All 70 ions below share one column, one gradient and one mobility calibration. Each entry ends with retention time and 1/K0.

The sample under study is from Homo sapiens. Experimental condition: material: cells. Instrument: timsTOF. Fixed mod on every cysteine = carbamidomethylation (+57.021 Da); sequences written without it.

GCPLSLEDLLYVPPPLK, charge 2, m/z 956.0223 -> 1/K0 1.174, RT 86.3 min
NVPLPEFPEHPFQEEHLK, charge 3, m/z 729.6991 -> 1/K0 0.927, RT 53.3 min
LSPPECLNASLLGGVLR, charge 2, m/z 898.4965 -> 1/K0 1.139, RT 77.2 min
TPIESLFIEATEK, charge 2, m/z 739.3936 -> 1/K0 0.980, RT 72.5 min
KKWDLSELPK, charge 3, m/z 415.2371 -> 1/K0 0.792, RT 31.1 min
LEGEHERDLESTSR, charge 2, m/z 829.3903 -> 1/K0 1.063, RT 7.7 min
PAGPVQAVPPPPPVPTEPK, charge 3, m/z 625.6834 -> 1/K0 0.957, RT 45.4 min
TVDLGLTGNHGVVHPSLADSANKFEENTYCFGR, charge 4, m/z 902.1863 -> 1/K0 1.123, RT 55.1 min
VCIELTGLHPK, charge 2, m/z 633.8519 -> 1/K0 0.980, RT 38.6 min
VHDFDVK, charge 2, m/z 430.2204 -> 1/K0 0.817, RT 10.9 min
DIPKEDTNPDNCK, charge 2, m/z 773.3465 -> 1/K0 1.022, RT 9.0 min
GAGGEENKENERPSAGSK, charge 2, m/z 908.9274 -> 1/K0 1.087, RT 6.4 min
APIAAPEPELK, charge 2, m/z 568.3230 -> 1/K0 0.895, RT 32.6 min
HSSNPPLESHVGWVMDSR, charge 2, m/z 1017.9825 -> 1/K0 1.179, RT 37.2 min
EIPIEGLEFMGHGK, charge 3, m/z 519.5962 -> 1/K0 0.832, RT 59.7 min
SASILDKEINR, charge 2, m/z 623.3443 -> 1/K0 0.962, RT 23.5 min
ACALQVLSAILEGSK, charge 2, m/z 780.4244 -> 1/K0 1.048, RT 87.2 min
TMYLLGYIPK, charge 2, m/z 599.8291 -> 1/K0 0.932, RT 69.6 min
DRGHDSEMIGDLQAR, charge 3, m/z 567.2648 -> 1/K0 0.821, RT 22.9 min
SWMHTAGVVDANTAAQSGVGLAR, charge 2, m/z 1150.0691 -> 1/K0 1.268, RT 45.1 min
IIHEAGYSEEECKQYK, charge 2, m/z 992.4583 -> 1/K0 1.227, RT 10.9 min
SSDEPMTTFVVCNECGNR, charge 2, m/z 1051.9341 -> 1/K0 1.183, RT 44.2 min
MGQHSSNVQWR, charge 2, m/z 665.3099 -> 1/K0 0.965, RT 10.8 min
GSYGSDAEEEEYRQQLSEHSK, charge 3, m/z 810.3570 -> 1/K0 1.019, RT 22.3 min
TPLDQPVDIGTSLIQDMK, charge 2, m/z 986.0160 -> 1/K0 1.189, RT 79.0 min
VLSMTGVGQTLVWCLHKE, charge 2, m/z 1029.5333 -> 1/K0 1.306, RT 69.2 min
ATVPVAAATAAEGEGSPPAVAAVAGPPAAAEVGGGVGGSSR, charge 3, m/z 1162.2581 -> 1/K0 1.234, RT 60.1 min
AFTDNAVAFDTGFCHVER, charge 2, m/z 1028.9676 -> 1/K0 1.222, RT 51.6 min
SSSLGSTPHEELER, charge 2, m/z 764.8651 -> 1/K0 1.032, RT 15.1 min
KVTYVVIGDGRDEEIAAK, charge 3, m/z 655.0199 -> 1/K0 0.958, RT 30.1 min
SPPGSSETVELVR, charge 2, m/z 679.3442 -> 1/K0 0.986, RT 30.0 min
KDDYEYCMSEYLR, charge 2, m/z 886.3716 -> 1/K0 1.097, RT 45.0 min
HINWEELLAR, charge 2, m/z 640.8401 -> 1/K0 0.982, RT 58.0 min
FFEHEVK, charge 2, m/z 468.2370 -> 1/K0 0.840, RT 14.1 min
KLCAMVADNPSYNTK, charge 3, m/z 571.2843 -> 1/K0 0.872, RT 22.5 min
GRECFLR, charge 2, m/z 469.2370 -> 1/K0 0.829, RT 12.6 min
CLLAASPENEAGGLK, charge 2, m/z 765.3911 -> 1/K0 1.034, RT 37.7 min
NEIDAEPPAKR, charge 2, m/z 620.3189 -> 1/K0 0.923, RT 9.1 min
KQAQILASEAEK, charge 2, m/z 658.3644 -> 1/K0 0.972, RT 11.3 min
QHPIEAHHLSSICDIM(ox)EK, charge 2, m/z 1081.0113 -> 1/K0 1.219, RT 23.9 min
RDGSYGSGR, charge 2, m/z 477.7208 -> 1/K0 0.807, RT 2.7 min
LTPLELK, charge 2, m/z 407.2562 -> 1/K0 0.807, RT 36.7 min
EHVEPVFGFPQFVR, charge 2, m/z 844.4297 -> 1/K0 1.078, RT 66.9 min
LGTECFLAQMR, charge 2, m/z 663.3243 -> 1/K0 0.959, RT 51.9 min
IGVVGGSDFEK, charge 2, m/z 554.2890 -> 1/K0 0.924, RT 30.6 min
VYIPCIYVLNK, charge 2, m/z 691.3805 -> 1/K0 0.987, RT 67.2 min
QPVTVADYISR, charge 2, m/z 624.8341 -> 1/K0 0.949, RT 40.7 min
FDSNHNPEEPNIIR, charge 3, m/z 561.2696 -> 1/K0 0.850, RT 25.7 min
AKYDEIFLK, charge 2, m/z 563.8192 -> 1/K0 0.896, RT 36.3 min
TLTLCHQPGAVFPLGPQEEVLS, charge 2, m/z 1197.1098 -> 1/K0 1.288, RT 73.7 min
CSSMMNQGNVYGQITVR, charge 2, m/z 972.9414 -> 1/K0 1.160, RT 42.1 min
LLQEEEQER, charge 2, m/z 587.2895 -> 1/K0 0.911, RT 11.7 min
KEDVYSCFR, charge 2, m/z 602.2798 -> 1/K0 0.896, RT 19.2 min
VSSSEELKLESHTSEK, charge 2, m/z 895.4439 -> 1/K0 1.158, RT 12.1 min
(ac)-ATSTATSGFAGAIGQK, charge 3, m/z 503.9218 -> 1/K0 0.842, RT 64.3 min
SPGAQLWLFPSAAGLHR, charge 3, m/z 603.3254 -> 1/K0 0.910, RT 68.3 min
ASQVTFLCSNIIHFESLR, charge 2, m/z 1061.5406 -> 1/K0 1.301, RT 73.1 min
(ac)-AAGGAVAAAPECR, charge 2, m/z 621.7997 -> 1/K0 0.990, RT 23.1 min
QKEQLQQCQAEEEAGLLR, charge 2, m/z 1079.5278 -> 1/K0 1.197, RT 30.8 min
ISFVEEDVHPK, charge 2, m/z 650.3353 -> 1/K0 0.998, RT 29.2 min
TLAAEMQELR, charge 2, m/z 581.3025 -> 1/K0 0.904, RT 40.3 min
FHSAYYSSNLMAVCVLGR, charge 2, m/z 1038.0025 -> 1/K0 1.208, RT 58.8 min
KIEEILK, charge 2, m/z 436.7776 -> 1/K0 0.812, RT 17.6 min
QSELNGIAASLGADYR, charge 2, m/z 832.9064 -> 1/K0 1.079, RT 50.7 min
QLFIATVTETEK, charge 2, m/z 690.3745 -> 1/K0 1.012, RT 50.8 min
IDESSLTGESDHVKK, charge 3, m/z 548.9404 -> 1/K0 0.825, RT 14.3 min
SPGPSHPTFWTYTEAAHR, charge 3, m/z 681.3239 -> 1/K0 0.945, RT 36.0 min
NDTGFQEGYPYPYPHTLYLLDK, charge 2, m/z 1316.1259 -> 1/K0 1.344, RT 67.6 min
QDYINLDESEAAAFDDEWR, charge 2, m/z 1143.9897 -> 1/K0 1.248, RT 70.2 min
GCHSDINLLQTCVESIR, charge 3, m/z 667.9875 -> 1/K0 0.875, RT 51.8 min